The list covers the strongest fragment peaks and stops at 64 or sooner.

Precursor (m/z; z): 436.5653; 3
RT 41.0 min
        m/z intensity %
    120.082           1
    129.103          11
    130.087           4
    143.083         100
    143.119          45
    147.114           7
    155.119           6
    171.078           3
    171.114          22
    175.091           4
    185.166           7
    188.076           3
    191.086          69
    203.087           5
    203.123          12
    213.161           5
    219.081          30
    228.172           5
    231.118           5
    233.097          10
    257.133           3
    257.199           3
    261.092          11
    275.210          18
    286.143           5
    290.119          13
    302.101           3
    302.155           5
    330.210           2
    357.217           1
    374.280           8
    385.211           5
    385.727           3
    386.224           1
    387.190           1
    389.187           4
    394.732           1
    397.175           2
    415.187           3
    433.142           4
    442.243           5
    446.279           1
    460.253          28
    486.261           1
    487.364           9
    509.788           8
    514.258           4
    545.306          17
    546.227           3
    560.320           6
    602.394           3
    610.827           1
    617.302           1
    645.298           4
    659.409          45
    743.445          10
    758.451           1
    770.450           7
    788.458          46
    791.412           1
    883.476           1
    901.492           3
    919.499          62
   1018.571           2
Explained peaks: 147.114 (y_1), 275.210 (y_2), 374.280 (y_3), 487.364 (y_4), 602.394 (y_5), 659.409 (y_6), 330.210 (y_6^2+), 788.458 (y_7), 394.732 (y_7^2+), 919.499 (y_8), 460.253 (y_8^2+), 1018.571 (y_9), 509.788 (y_9^2+), 545.306 (y_10^2+), 610.827 (y_11^2+), 219.081 (b_2), 290.119 (b_3), 389.187 (b_4), 129.103 (y_1-H2O), 130.087 (y_1-NH3), 257.199 (y_2-H2O), 770.450 (y_7-H2O), 385.727 (y_7-H2O^2+), 901.492 (y_8-H2O), 191.086 (a_2), 143.119 (internal-AV-CO), 171.114 (internal-AV), 175.091 (internal-MA-CO), 185.166 (internal-LV-CO), 203.087 (internal-MA), 203.123 (internal-VM-CO), 213.161 (internal-LV), 228.172 (internal-VK), 231.118 (internal-VM), 233.097 (internal-ME-CO), 261.092 (internal-ME), 286.143 (internal-GDL), 302.101 (internal-EGD), 302.155 (internal-MAV), 385.211 (internal-GDLV), 415.187 (internal-EGDL), 433.142 (internal-MEGD)
Shortlist:
#1 SMAVMEGDLVKK | 99%
Modified residues: none; Theoretical neutral mass: 1306.6625 Da; Intensity explained: 78%; Bond coverage: 11 of 11; Protein match: Rho GTPase-activating protein 17 (ARHGAP17, Q68EM7); Location: 484-495; Organism: Homo sapiens; Order not fixed by the main ion series: none

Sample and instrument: Source organism: Homo sapiens. Fragmentation mode: HCD.